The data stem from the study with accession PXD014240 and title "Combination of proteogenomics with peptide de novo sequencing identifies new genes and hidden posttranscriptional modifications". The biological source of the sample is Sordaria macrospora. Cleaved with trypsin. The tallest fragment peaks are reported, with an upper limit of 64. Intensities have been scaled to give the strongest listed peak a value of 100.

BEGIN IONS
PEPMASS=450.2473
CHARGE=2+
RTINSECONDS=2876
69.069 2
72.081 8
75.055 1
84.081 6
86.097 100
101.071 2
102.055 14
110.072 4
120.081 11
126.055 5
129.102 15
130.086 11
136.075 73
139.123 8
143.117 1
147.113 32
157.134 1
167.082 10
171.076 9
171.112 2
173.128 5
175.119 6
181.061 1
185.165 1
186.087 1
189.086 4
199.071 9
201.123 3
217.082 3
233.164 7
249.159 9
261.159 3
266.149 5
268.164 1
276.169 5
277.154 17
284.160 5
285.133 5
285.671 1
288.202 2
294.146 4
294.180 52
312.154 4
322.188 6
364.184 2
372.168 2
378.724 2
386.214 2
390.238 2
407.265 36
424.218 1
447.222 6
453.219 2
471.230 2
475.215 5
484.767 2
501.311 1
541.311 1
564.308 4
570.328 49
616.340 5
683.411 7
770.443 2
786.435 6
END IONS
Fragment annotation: y1+ +K at 147.11 | y2+ +F at 294.18 | y3+ +L at 407.27 | y4+ +Y at 570.33 | y4++ at 285.67 | y5+ +I at 683.41 | y6+ +S at 770.44 | b2+ +ES at 217.08 | y1-H2O+ at 129.10 | y1-NH3+ at 130.09 | y2-H2O+ at 276.17 | y2-NH3+ at 277.15 | y3-NH3+ at 390.24 | b2-H2O+ at 199.07 | b3-H2O+ at 312.15 | b4-H2O+ at 475.22 | a1+ at 102.06 | a2+ at 189.09 | internal SI-CO at 173.13 | internal SI at 201.12 | internal LF-CO at 233.16 | internal LF at 261.16 | internal SIY at 364.18 | imm(K-NH3) at 84.08 | imm(L/I) at 86.10 | imm(F) at 120.08 | imm(Y) at 136.08
Match: ESIYLFK [99%]
Formula: C44H66N8O12; Calculated monoisotopic mass: 898.4800 Da; Protein: Uncharacterized protein (SMACR_02575, A0A8S8ZX49); Position in protein: 102-108; Precursor neutral mass: 898.480 Da